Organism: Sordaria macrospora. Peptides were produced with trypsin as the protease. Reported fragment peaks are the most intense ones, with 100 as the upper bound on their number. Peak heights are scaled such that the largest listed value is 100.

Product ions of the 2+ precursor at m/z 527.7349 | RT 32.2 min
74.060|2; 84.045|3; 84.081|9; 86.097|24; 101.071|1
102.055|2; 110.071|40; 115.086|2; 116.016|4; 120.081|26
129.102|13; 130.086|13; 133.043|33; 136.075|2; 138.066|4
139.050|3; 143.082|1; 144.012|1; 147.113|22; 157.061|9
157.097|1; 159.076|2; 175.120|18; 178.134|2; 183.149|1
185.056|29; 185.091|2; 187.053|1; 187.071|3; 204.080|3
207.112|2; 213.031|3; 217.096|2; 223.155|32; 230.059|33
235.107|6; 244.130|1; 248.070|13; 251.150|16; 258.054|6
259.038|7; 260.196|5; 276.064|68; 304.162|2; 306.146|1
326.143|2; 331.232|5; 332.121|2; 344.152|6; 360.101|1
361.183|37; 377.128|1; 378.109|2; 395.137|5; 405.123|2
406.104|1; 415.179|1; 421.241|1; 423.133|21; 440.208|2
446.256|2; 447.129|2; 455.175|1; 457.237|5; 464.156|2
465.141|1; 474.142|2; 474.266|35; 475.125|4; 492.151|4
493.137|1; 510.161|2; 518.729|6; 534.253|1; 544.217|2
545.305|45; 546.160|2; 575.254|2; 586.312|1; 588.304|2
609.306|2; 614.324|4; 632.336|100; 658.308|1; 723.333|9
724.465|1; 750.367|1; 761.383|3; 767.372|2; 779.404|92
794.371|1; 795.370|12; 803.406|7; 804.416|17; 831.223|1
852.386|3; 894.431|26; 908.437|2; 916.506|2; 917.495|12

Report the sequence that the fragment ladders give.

Converting the precursor at m/z 527.7349 (2+) to neutral mass gives 1053.455 Da.

From the C-terminus, the y series, with water plus one proton (19.018) as its origin:
y1 175.120: +156.102 = R
y2 304.162: +129.042 = E
y3 361.183: +57.021 = G
y4 474.266: +113.083 = L/I
y5 545.305: +71.039 = A
y6 632.336: +87.031 = S
y7 779.404: +147.068 = F
y8 894.431: +115.027 = D
Spacing between the final y ion and MH+: 160.03 = C(+57.02)

b series | from N-terminus | start H+ (1.007):
b2 276.064: +275.057 = a gap that fits C(+57.02) + D (order open)
b3 423.133: +147.069 = F
b4 510.161: +87.028 = S

The peptide comes out as C(+57.02)DFSALGER, calculated mass 1053.455 Da. The ladders do not distinguish L from I.

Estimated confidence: 99%
Assignments: y1 = 175.12 | y2 = 304.16 | y3 = 361.18 | y4 = 474.27 | y5 = 545.31 | y6 = 632.34 | y7 = 779.40 | y8 = 894.43 | b2 = 276.06 | b3 = 423.13 | b4 = 510.16 | y3-NH3 = 344.15 | y4-NH3 = 457.24 | y6-H2O = 614.32 | b2-H2O = 258.05 | b3-H2O = 405.12 | b4-H2O = 492.15 | a1 = 133.04 | a2 = 248.07 | a3 = 395.14 | prec-H2O++ = 518.73 | int(SA) = 159.08 | int(GE) = 187.07 | int(FS-CO) = 207.11 | int(FS-H2O) = 217.10 | int(FS) = 235.11 | int(FSA) = 306.15 | immonium E-H2O = 84.05 | immonium L/I = 86.10 | immonium E = 102.06 | immonium F = 120.08